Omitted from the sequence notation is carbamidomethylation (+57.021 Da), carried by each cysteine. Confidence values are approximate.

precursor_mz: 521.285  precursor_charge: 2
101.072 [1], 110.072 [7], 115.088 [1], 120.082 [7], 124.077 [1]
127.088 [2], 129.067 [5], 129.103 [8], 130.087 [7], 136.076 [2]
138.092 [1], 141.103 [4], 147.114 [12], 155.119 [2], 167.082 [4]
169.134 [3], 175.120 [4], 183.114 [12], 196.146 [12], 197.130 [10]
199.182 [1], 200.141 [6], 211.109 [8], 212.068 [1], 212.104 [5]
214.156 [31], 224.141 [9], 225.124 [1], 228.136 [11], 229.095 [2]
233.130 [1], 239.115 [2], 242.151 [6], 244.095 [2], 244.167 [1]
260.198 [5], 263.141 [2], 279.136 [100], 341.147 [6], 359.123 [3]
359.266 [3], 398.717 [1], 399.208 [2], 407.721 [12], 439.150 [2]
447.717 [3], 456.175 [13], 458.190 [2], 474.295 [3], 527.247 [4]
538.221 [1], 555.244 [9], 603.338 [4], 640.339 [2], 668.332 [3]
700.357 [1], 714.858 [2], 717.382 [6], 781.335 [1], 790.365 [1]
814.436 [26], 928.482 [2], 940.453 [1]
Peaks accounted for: 147.114 y1, 260.198 y2, 359.266 y3, 474.295 y4, 603.338 y5, 717.382 y6, 814.436 y7, 407.721 y7++, 928.482 y8, 228.136 b2, 129.103 y1-H2O, 130.087 y1-NH3, 700.357 y6-NH3, 398.717 y7-H2O++, 399.208 y7-NH3++, 211.109 b2-NH3, 200.141 a2, 341.147 int PNE, 359.123 int NED, 456.175 int PNED, 458.190 int NEDV, 555.244 int PNEDV, 668.332 int PNEDVL
Candidate sequences:
1. INPNEDVLK, firm, 99%
Theoretical neutral mass: 1040.5502 Da; Matched intensity: 37%; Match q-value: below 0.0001; Source protein: Uncharacterized protein (CAALFM_C104600CA, A0A1D8PDC7); Position in protein: 267-275; Taxon: Candida albicans; Measured neutral mass: 1040.555 Da; Order taken from the database: none

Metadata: Sampled organism(s): Candida albicans. Sample conditions: material: isolated mitochondria; extract: FASP trypsin digest. Proteolytic enzyme: trypsin. MS instrument: LTQ Orbitrap Elite | fragmentation: HCD.